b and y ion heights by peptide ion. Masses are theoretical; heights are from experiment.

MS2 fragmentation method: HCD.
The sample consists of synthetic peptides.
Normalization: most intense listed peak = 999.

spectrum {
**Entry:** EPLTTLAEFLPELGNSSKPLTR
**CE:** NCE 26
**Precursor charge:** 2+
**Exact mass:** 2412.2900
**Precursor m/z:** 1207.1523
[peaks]
- (486.3035,139) y4
- (542.2820,190) b5
- (655.3661,189) b6
- (855.4458,187) b8
- (959.5269,200) y9
- (1002.5142,223) b9
- (1115.5983,213) b10
- (1142.6310,160) y21 2+
- (1298.7063,999) y12
- (1411.7904,303) y13
- (1558.8588,262) y14
- (1687.9014,140) y15
}

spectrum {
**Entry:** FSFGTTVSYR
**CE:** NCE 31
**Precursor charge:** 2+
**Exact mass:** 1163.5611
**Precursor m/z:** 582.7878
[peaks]
- (175.1190,72) y1
- (235.1077,311) b2
- (313.1689,7) y5 2+
- (338.1823,40) y2
- (425.2143,216) y3
- (439.1976,9) b4
- (465.7376,10) y8 2+
- (524.2827,194) y4
- (625.3304,395) y5
- (726.3781,303) y6
- (783.3995,999) y7
- (930.4680,761) y8
- (1017.5000,343) y9
}

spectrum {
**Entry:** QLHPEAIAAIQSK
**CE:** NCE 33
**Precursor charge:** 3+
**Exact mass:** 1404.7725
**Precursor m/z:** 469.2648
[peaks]
- (147.1128,120) y1
- (234.1448,356) y2
- (238.1474,33) y4 2+
- (242.1499,148) b2
- (273.6659,12) y5 2+
- (303.1557,64) b5 2+
- (309.1845,13) y6 2+
- (338.6743,87) b6 2+
- (362.2034,348) y3
- (365.7265,12) y7 2+
- (379.2088,403) b3
- (395.2163,19) b7 2+
- (430.7349,10) b8 2+
- (475.2875,484) y4
- (514.2928,30) y10 2+
- (546.3246,629) y5
- (582.8222,10) y11 2+
- (605.3042,134) b5
- (617.3617,999) y6
- (630.3408,40) b12 2+
- (676.3413,638) b6
- (730.4457,72) y7
- (789.4254,182) b7
- (801.4828,92) y8
- (860.4625,62) b8
- (930.5255,29) y9
- (931.4996,34) b9
- (1027.5782,58) y10
}

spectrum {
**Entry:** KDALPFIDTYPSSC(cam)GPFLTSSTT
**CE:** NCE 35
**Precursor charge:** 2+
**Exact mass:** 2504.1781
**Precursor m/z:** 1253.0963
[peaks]
- (120.0655,56) y1
- (221.1132,195) y2
- (244.1292,999) b2
- (308.1452,23) y3
- (315.1663,263) b3
- (395.1772,18) y4
- (428.2504,938) b4
- (496.2249,51) y5
- (525.3031,89) b5
- (609.3090,48) y6
- (672.3715,370) b6
- (756.3774,30) y7
- (785.4556,410) b7
- (853.4302,55) y8
- (900.4825,177) b8
- (910.4517,47) y9
- (1001.5302,125) b9
- (1164.5935,320) b10
- (1261.6464,25) b11
- (1341.5991,56) y13
- (1348.6783,24) b12
- (1435.7103,36) b13
- (1652.7625,38) b15
}

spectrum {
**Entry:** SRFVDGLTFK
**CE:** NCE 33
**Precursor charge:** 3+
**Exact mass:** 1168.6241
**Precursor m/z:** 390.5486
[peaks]
- (147.1128,869) y1
- (244.1404,999) b2
- (294.1812,510) y2
- (391.2088,920) b3
- (395.2289,535) y3
- (490.2773,249) b4
- (508.3130,120) y4
- (565.3344,340) y5
- (605.3042,99) b5
- (662.3256,386) b6
- (680.3614,327) y6
}

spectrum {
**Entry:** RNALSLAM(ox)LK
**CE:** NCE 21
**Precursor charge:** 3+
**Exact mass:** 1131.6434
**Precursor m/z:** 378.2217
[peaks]
- (147.1128,40) y1
- (228.1399,22) b4 2+
- (239.6383,22) y4 2+
- (260.1969,26) y2
- (271.1513,56) b2
- (271.6559,112) b5 2+
- (296.1804,90) y5 2+
- (339.6964,56) y6 2+
- (342.1884,999) b3
- (407.2323,73) y3
- (455.2725,317) b4
- (478.2694,617) y4
- (542.3045,322) b5
- (591.3535,268) y5
- (655.3886,29) b6
- (678.3855,673) y6
}

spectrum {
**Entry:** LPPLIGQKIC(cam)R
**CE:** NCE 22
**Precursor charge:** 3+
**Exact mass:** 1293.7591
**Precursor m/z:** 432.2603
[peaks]
- (175.1190,3) y1
- (211.1441,109) b2
- (288.6679,2) y4 2+
- (308.1969,3) b3
- (335.1496,5) y2
- (381.2080,5) y6 2+
- (421.2809,4) b4
- (437.7500,33) y7 2+
- (448.2337,10) y3
- (494.2920,17) y8 2+
- (542.8184,999) y9 2+
- (576.3286,5) y4
- (591.3448,210) y10 2+
- (704.3872,2) y5
- (761.4087,16) y6
- (874.4927,14) y7
}